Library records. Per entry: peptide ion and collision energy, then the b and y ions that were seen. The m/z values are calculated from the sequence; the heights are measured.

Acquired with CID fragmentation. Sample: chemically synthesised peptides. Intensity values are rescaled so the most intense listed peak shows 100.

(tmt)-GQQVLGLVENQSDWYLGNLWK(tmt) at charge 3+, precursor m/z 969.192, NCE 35
{376.2757, 61} [y1]
{543.3088, 9} [b3]
{561.8291, 12} [y7^2]
{562.3550, 88} [y2]
{642.3773, 21} [b4]
{654.8687, 9} [y8^2]
{675.4391, 27} [y3]
{755.4613, 39} [b5]
{789.4821, 33} [y4]
{812.4828, 15} [b6]
{819.9275, 6} [y11^2]
{846.5035, 100} [y5]
{876.9490, 6} [y12^2]
{925.5668, 58} [b7]
{941.4703, 18} [y13^2]
{959.5876, 27} [y6]
{1024.6353, 64} [b8]
{1076.0573, 6} [y16^2]
{1122.6509, 30} [y7]
{1153.6779, 30} [b9]
{1182.1335, 6} [y18^2]
{1267.7208, 12} [b10]
{1308.7302, 6} [y8]
{1310.1920, 3} [y20^2]
{1395.7793, 12} [b11]
{1423.7572, 6} [y9]
{1482.8114, 3} [b12]
{1510.7892, 6} [y10]
{1597.8383, 12} [b13]
{1783.9176, 6} [b14]

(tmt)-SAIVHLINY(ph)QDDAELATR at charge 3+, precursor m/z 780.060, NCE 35
{230.6475, 4} [y4^2]
{276.1666, 4} [y2]
{317.2022, 3} [b1]
{330.6874, 4} [y6^2]
{347.2037, 10} [y3]
{369.2290, 100} [b5^2]
{388.2393, 12} [b2]
{425.7710, 76} [b6^2]
{445.7143, 1} [y8^2]
{460.2878, 21} [y4]
{482.3131, 25} [b7^2]
{501.3234, 32} [b3]
{539.3345, 25} [b8^2]
{589.3304, 8} [y5]
{600.3918, 97} [b4]
{631.2585, 4} [y10^2]
{660.3675, 56} [y6]
{688.2799, 11} [y11^2]
{724.8787, 13} [b10^2]
{737.4507, 48} [b5]
{744.8220, 24} [y12^2]
{775.3945, 2} [y7]
{782.3922, 1} [b11^2]
{801.3640, 9} [y13^2]
{839.9056, 43} [b12^2]
{850.5348, 20} [b6]
{869.8934, 9} [y14^2]
{875.4241, 16} [b13^2]
{890.4214, 20} [y8]
{919.4277, 6} [y15^2]
{939.9454, 34} [b14^2]
{963.6189, 14} [b7]
{975.9697, 4} [y16^2]
{996.4875, 16} [b15^2]
{1011.4882, 4} [y17^2]
{1018.4800, 20} [y9]
{1032.0060, 7} [b16^2]
{1077.6617, 3} [b8]
{1082.5299, 5} [b17^2]
{1261.5096, 17} [y10]
{1375.5526, 36} [y11]
{1488.6366, 15} [y12]
{1601.7207, 3} [y13]

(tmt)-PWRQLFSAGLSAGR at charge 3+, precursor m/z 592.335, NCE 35
{175.1190, 5} [y1]
{232.1404, 3} [y2]
{303.1775, 5} [y3]
{316.1797, 3} [y7^2]
{327.2230, 3} [b1]
{335.2053, 29} [b3^2]
{359.6957, 5} [y8^2]
{390.2096, 32} [y4]
{399.2346, 15} [b4^2]
{433.2299, 6} [y9^2]
{455.7767, 22} [b5^2]
{489.7720, 35} [y10^2]
{503.2936, 23} [y5]
{513.3023, 25} [b2]
{529.3109, 48} [b6^2]
{553.8013, 8} [y11^2]
{560.3151, 100} [y6]
{572.8269, 35} [b7^2]
{608.3455, 34} [b8^2]
{631.3522, 49} [y7]
{636.8561, 72} [b9^2]
{669.4034, 17} [b3]
{693.3982, 32} [b10^2]
{718.3842, 74} [y8]
{724.8915, 15} [y13^2]
{736.9142, 55} [b11^2]
{772.4328, 11} [b12^2]
{797.4620, 5} [b4]
{800.9435, 57} [b13^2]
{865.4526, 34} [y9]
{910.5460, 6} [b5]
{978.5367, 11} [y10]
{1057.6145, 5} [b6]
{1106.5953, 11} [y11]
{1144.6465, 2} [b7]
{1272.7051, 3} [b9]

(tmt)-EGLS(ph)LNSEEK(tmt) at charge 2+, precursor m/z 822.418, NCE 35
{359.2128, 17} [b1]
{376.2757, 100} [y1]
{416.2343, 9} [b2]
{418.2216, 2} [y5^2]
{474.7636, 4} [y6^2]
{505.3183, 40} [y2]
{529.3184, 19} [b3]
{558.2628, 4} [y7^2]
{614.8048, 10} [y8^2]
{634.3609, 27} [y3]
{643.3156, 9} [y9^2]
{696.3167, 9} [b4]
{721.3929, 19} [y4]
{809.4008, 2} [b5]
{835.4359, 26} [y5]
{923.4437, 11} [b6]
{948.5200, 34} [y6]
{1010.4757, 9} [b7]
{1115.5183, 14} [y7]
{1139.5183, 9} [b8]
{1228.6024, 3} [y8]
{1268.5609, 23} [b9]
{1285.6238, 20} [y9]